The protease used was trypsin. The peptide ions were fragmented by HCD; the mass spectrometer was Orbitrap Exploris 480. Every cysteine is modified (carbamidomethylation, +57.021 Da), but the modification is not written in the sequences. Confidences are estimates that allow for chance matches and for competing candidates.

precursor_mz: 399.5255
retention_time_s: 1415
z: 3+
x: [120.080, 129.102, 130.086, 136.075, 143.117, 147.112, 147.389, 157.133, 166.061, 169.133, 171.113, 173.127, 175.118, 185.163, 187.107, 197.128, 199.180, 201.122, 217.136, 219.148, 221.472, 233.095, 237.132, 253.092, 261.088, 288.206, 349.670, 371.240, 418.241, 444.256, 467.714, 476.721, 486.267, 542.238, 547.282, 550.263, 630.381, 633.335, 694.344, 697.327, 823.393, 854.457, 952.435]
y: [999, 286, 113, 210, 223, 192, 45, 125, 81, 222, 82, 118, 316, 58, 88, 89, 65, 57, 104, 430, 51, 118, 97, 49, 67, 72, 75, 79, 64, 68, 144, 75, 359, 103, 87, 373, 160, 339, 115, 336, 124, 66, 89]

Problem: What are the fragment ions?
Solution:
- 175.118: y1+ +R
- 418.241: y3+ +KD
- 547.282: y4+ +E
- 694.344: y5+ +F
- 823.393: y6+ +E
- 952.435: y7+ +E
- 476.721: y7++
- 542.238: y8++ +M
- 467.714: y7-H2O++
- 217.136: a2+
- 120.080: immonium F

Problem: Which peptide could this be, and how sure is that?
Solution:
1) LMEEFEKDR	high

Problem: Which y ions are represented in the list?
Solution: y1, y3, y4, y5, y6, y7 and y8.

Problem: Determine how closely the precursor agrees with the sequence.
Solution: The calculated value is m/z 399.5254, and the resulting error is +0.3 ppm.